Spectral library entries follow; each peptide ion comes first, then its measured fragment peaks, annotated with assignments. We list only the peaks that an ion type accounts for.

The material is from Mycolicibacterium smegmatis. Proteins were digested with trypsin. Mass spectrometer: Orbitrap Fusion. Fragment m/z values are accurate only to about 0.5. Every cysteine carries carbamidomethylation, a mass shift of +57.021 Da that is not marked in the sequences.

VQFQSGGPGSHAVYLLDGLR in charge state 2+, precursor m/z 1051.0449
mass=120.2;height=9 [imm(F)]
mass=157.1;height=10 [y1-H2O+]
mass=175.2;height=37 [y1+]
mass=200.2;height=10 [a2+]
mass=211.1;height=15 [b2-NH3+]
mass=228.1;height=61 [b2+]
mass=345.2;height=100 [y3+]
mass=375.2;height=9 [b3+]
mass=460.2;height=17 [y4+]
mass=573.3;height=14 [y5+ or b5-NH3+]
mass=686.5;height=11 [y6+]
mass=756.7;height=12 [y15++]
mass=800.0;height=16 [y16++]
mass=801.6;height=10 [b8+]
mass=849.6;height=45 [y7+]
mass=1019.7;height=15 [y9+]
mass=1153.6;height=9 [b12+]
mass=1243.6;height=10 [y11+]
mass=1252.6;height=13 [b13+]
mass=1397.8;height=9 [y13+]
mass=1398.8;height=8 [y13+ isotope]
Posterior probability: 0.99